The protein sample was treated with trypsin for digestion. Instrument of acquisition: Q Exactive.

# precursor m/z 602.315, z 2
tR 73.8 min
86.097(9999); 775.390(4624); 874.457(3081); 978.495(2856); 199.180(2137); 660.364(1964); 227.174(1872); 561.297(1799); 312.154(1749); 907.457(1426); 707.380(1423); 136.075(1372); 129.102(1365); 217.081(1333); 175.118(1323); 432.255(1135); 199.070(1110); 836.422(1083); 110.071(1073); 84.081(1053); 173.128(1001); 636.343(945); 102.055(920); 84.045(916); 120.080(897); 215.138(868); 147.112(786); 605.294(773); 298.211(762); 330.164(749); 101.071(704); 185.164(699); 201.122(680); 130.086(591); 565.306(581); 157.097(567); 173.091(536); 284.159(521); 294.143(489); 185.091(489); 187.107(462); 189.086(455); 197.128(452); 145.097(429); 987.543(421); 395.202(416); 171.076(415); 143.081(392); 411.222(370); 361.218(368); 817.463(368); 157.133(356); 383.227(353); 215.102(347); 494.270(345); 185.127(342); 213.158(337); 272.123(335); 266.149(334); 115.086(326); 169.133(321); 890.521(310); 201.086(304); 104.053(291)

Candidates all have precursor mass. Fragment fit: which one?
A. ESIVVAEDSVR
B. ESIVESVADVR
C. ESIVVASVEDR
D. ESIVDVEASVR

Choose D, ESIVDVEASVR. Totals of matched b and y ions: 9 for A, 7 for B, 8 for C and 11 for D.

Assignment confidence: very high, 99%
Matched peaks: 86.097 = immonium L/I, 775.390 = y7, 874.457 = y8, 660.364 = y6, 561.297 = y5, 312.154 = b3-H2O, 217.081 = b2, 175.118 = y1, 432.255 = y4, 199.070 = b2-H2O, 173.128 = SI-CO internal, 102.055 = a1, 84.045 = immonium E-H2O, 330.164 = b3, 185.164 = IV-CO internal, 201.122 = SI internal, 173.091 = EA-CO internal, 187.107 = SV internal, 189.086 = a2, 987.543 = y9, 411.222 = b4-H2O, 361.218 = y3, 215.102 = VD internal, 494.270 = y9 2+, 213.158 = IV internal, 201.086 = EA internal
Probable co-eluting peptide: LLAAEAAAVGYR, charge 2, m/z 602.84; its peaks: 227.174 = b2, 298.211 = b3, 395.202 = y3, 565.306 = y5, 636.343 = y6, 707.380 = y7, 836.422 = y8, 907.457 = y9, 978.495 = y10